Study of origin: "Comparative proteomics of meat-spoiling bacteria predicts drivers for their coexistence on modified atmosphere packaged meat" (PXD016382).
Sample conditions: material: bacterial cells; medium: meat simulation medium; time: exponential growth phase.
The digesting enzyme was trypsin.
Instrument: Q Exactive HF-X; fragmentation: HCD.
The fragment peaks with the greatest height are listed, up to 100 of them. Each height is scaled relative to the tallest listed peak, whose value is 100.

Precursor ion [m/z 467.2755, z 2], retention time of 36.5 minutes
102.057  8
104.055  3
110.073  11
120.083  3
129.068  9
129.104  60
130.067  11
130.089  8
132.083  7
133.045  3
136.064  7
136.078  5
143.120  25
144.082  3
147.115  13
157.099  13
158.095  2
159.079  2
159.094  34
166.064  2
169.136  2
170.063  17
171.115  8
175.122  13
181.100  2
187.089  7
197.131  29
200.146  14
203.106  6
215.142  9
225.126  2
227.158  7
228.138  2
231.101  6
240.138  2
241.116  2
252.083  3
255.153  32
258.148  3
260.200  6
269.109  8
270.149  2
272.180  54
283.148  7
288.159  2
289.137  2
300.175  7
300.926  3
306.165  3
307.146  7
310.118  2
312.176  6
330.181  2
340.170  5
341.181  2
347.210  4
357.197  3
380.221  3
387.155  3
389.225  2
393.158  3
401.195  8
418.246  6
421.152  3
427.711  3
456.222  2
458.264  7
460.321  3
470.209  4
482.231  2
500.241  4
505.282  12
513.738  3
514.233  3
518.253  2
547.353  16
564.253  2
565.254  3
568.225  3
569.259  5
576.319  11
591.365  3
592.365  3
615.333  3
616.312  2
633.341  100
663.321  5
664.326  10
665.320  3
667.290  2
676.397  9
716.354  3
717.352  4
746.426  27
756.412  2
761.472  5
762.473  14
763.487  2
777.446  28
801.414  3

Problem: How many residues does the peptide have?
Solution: Its length is 9 residues.

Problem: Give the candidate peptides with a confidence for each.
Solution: GVTESSIIK
P(correct): 99%
Other candidates: none

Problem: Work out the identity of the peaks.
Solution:
147.115	y1+ +K
260.200	y2+ +I
460.321	y4+ +SI
547.353	y5+ +S
676.397	y6+ +E
777.446	y7+ +T
389.225	y7++
157.099	b2+ +GV
258.148	b3+ +T
130.089	y1-NH3+
380.221	y7-H2O++
240.138	b3-H2O+
129.104	a2+
458.264	parent-H2O++
270.149	int SSI-H2O
288.159	int SSI
102.057	immonium E
Likely also present: WLGASATAR (2+), giving y1+ 175.122, b2+ 300.175, y3+ 347.210, b3+ 357.197, y4+ 418.246, y5+ 505.282, y6+ 576.319, y7+ 633.341, y8+ 746.426